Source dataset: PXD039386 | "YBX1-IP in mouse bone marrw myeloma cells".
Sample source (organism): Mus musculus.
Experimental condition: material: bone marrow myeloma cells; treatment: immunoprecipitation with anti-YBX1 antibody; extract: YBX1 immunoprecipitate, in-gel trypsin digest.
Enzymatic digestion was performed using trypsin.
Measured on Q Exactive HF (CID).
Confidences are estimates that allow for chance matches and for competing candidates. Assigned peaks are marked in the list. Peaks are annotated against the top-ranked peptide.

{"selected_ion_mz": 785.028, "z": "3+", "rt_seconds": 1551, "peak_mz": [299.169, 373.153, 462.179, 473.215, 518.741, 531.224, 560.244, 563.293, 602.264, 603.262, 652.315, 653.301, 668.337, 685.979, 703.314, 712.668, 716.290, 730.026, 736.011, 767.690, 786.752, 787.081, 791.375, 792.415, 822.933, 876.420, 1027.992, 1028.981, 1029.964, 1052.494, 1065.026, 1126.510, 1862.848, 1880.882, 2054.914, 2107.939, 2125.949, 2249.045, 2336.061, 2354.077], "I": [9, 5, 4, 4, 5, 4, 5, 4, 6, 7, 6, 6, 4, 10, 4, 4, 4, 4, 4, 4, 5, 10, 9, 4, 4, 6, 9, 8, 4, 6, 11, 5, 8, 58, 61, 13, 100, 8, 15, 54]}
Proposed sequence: no reliable match
Observed mass: 2352.062 Da